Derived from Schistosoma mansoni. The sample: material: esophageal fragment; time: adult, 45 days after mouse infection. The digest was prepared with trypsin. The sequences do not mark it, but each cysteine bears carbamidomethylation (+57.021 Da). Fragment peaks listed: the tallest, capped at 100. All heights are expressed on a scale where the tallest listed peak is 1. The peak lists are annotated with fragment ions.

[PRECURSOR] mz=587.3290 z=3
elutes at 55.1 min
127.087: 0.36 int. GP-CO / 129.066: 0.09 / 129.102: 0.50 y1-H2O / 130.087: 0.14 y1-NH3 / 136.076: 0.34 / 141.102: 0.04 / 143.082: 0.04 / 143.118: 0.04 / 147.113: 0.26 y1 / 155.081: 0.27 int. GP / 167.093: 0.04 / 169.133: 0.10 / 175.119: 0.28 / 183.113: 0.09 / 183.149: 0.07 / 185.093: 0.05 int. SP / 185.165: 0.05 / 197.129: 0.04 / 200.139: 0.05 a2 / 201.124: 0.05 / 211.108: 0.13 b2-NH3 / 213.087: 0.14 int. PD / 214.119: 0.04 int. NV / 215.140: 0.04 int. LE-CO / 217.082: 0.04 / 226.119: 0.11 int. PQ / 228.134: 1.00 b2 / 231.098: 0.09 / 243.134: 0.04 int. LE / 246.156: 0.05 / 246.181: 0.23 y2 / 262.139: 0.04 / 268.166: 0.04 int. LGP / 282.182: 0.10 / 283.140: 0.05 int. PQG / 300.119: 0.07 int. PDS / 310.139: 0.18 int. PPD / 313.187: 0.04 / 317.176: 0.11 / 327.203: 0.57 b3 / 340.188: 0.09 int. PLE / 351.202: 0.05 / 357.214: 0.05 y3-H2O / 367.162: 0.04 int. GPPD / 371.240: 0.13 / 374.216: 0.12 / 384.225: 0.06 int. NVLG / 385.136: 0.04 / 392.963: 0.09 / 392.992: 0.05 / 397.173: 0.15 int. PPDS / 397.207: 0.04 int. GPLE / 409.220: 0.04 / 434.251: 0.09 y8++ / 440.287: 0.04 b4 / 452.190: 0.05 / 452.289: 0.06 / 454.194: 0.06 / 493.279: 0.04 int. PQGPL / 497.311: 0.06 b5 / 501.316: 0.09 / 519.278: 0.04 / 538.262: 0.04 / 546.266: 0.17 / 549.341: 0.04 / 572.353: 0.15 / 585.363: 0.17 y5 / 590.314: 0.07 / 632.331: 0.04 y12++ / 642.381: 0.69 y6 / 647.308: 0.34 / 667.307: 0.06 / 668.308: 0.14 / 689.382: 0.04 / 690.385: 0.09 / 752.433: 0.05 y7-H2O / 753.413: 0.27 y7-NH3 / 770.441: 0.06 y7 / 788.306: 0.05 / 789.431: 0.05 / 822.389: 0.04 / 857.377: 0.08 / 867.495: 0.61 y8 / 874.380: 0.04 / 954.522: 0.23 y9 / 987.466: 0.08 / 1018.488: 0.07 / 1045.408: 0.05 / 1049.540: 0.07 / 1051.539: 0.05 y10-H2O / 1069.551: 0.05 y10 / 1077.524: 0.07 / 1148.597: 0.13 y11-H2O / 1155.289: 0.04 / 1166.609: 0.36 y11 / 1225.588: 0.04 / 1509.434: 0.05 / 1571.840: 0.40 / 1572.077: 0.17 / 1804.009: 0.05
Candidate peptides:
#1 INVLGPPDSPQGPLEVK	very likely, 90%
Modifications: none | Formula: C79H130N20O25 | Calculated monoisotopic mass: 1758.9516 Da | Precursor error: +7.7 ppm | Share of listed intensity explained: 60% | Bonds covered: 13 of 16